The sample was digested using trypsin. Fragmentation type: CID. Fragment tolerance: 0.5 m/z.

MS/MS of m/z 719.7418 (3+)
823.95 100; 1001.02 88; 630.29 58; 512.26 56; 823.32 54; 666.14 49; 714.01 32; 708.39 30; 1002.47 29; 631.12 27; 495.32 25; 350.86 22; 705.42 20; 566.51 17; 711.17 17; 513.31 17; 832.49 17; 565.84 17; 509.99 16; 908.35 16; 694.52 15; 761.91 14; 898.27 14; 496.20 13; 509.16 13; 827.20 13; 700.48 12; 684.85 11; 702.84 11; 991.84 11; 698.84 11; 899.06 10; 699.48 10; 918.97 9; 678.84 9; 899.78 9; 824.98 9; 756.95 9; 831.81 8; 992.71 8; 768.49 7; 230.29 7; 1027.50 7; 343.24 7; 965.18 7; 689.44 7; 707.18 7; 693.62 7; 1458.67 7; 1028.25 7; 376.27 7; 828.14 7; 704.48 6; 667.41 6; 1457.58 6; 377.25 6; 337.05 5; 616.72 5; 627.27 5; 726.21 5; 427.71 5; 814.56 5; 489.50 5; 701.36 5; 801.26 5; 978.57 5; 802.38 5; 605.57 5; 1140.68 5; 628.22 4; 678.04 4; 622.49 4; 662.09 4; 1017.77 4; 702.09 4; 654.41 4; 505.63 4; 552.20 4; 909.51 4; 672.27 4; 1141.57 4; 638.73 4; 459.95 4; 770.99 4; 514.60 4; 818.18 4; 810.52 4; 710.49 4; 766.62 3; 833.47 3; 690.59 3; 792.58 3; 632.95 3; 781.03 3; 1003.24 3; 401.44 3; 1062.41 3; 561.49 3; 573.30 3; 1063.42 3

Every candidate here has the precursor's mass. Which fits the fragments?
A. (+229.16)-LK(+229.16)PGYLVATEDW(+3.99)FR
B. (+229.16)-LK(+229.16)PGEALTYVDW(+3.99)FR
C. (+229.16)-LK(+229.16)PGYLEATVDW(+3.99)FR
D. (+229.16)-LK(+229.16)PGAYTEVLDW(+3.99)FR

The answer is C, (+229.16)-LK(+229.16)PGYLEATVDW(+3.99)FR.

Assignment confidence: 90%
Fragment ions: 823.95 [b11(2+)]; 630.29 [b7(2+)]; 512.26 [y3]; 666.14 [b8(2+)]; 714.01 [precursor-H2O(3+)]; 708.39 [y5-H2O or b9-NH3(2+)]; 495.32 [y3-NH3]; 350.86 [b2(2+)]; 513.31 [y3 13C]; 565.84 [b6(2+)]; 908.35 [y13(2+)]; 898.27 [y7]; 827.20 [y6]; 700.48 [b2]; 918.97 [b12(2+)]; 756.95 [b10-H2O(2+)]; 1027.50 [y8]; 343.24 [b1]; 828.14 [y6 13C]; 1457.58 [y12]; 627.27 [y4]; 726.21 [y5]; 701.36 [b2 13C]; 1140.68 [y9]; 1017.77 [b5]; 1141.57 [y9 13C]